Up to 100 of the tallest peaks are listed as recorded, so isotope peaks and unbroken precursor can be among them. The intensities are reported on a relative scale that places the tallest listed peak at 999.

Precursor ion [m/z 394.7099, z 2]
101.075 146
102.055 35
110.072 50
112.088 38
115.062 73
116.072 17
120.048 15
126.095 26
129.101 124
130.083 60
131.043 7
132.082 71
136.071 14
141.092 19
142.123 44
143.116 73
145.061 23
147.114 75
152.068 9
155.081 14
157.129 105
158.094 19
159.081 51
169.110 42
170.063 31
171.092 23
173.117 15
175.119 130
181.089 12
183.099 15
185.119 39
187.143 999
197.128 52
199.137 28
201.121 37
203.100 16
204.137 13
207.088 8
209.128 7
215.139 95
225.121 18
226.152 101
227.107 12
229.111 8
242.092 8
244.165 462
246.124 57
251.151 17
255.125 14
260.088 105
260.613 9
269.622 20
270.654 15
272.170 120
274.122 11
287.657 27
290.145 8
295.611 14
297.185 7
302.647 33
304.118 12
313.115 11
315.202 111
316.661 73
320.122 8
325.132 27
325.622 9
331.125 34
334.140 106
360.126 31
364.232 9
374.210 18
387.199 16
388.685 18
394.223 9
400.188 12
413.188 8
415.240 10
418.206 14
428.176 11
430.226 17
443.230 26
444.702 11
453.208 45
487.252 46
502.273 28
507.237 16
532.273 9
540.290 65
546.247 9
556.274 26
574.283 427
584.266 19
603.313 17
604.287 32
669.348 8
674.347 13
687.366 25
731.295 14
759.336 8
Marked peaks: 147.114 y1, 244.165 y2, 315.202 y3, 430.226 y4, 487.252 y5, 574.283 y6, 687.366 y7, 215.139 b2, 129.101 y1-H2O, 556.274 y6-H2O, 669.348 y7-H2O, 197.128 b2-H2O, 187.143 a2, 145.061 internal-SG, 201.121 internal-LS, 260.088 internal-SGD, 331.125 internal-SGDA
What it could be:
1. TLSGDAPK [99%]
Elemental formula: C33H57N9O13
Calculated mass: 787.4076 Da
Precursor error: -3.0 ppm
Precursor neutral mass: 787.405 Da

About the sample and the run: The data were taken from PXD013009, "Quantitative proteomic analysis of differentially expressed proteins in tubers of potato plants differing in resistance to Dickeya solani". The sample was prepared from Solanum tuberosum. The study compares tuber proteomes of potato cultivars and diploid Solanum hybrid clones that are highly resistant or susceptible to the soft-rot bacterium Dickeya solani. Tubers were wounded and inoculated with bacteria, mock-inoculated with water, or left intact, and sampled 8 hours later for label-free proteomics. Recorded for this sample: material: tuber tissue. Protein cleavage by trypsin. Instrument | Q Exactive.